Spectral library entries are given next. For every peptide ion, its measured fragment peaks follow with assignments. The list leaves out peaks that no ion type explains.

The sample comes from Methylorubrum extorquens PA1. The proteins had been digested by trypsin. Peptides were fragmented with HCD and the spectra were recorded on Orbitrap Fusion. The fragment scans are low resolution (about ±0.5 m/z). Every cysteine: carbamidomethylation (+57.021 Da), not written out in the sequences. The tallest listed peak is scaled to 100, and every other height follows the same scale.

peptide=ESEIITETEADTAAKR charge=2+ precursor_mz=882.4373
* picco 459.29: 100 b4
* picco 653.81: 95 y12^2
* picco 873.77: 88 precursor-H2O^2
* picco 962.53: 86 y9
* picco 328.17: 79 b3-H2O
* picco 1192.61: 69 y11
* picco 1305.84: 64 y12
* picco 597.04: 58 y11^2
* picco 1091.58: 55 y10
* picco 431.13: 50 y8^2 or a4
* picco 546.41: 40 y5
* picco 441.36: 39 b4-H2O
* picco 861.55: 35 y8
* picco 644.32: 28 y6-NH3 or y12-H2O^2
* picco 554.46: 27 b5-H2O
Certainty: 99%

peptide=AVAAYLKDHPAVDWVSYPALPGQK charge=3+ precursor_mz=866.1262
* picco 710.59: 100 y7
* picco 429.21: 79 y4
* picco 569.46: 60 b11^2
* picco 960.51: 43 y9
* picco 676.40: 43 b13^2
* picco 969.46: 39 b9
* picco 961.47: 31 y9+i
* picco 1004.70: 27 y18^2
* picco 143.05: 26 a2
* picco 171.12: 25 b2
* picco 159.11: 22 imm(W)
* picco 1059.71: 22 y10
* picco 312.98: 21 b4
* picco 1178.51: 20 y21^2
* picco 242.07: 19 b3
* picco 618.99: 17 b12^2
* picco 589.37: 17 b6
* picco 355.92: 16 y7^2
* picco 542.36: 16 y5
Certainty: 99%

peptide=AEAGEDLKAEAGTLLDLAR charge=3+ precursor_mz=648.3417
* picco 201.13: 100 b2
* picco 872.20: 99 y17^2
* picco 587.52: 93 y5
* picco 173.02: 76 a2
* picco 929.66: 51 y9
* picco 836.87: 41 y16^2
* picco 272.18: 40 b3
* picco 359.24: 38 y3
* picco 858.51: 35 y8
* picco 474.30: 34 y4
* picco 1129.82: 30 y11
* picco 175.22: 26 y1
* picco 629.53: 25 y12^2
* picco 1014.68: 20 b10
* picco 814.53: 20 b8
* picco 700.52: 19 y6
* picco 458.22: 17 b5
* picco 588.46: 16 y5+i
* picco 622.61: 15 b13^2
* picco 859.58: 14 y8+i
Certainty: 99%

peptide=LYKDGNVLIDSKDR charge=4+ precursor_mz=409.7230
* picco 620.32: 100 y5
* picco 733.46: 87 y6
* picco 253.18: 76 y4^2
* picco 505.29: 65 y4
* picco 136.12: 60 imm(Y)
* picco 175.18: 49 y1
* picco 621.30: 40 y5+i
* picco 734.55: 38 y6+i
* picco 290.19: 33 y2
* picco 846.62: 28 y7
* picco 454.19: 26 y12^3
* picco 418.17: 26 y3
* picco 310.75: 22 y5^2
* picco 616.43: 20 y11^2
* picco 424.04: 20 y7^2
* picco 506.21: 18 y4+i
* picco 249.20: 15 a2
* picco 847.57: 14 y7+i
* picco 790.42: 14 b7
* picco 373.26: 12 y10^3
Certainty: 99%

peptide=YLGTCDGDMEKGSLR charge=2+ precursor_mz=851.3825
* picco 249.07: 100 a2
* picco 770.27: 93 y14^2
* picco 992.51: 58 y9
* picco 1107.61: 53 y10
* picco 842.79: 52 precursor-H2O^2
* picco 277.13: 44 b2
* picco 689.40: 44 y6
* picco 432.28: 41 y4
* picco 713.36: 41 y13^2
* picco 560.20: 36 y5
* picco 1267.55: 35 y11
* picco 1425.71: 33 y13
* picco 820.43: 31 y7
* picco 496.91: 30 y9^2
* picco 684.97: 30 y12^2
* picco 1108.58: 25 y10+i
Certainty: 99%

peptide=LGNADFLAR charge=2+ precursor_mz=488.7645
* picco 506.34: 100 y4
* picco 621.31: 86 y5
* picco 120.17: 80 imm(F)
* picco 692.44: 63 y6
* picco 171.05: 60 b2
* picco 863.60: 49 y8
* picco 285.20: 46 b3
* picco 359.16: 35 y3
* picco 246.07: 30 y2
* picco 143.06: 28 a2
* picco 864.56: 22 y8+i
* picco 175.13: 22 y1
* picco 806.57: 21 y7
* picco 622.40: 20 y5+i
* picco 693.47: 15 y6+i
Certainty: 99%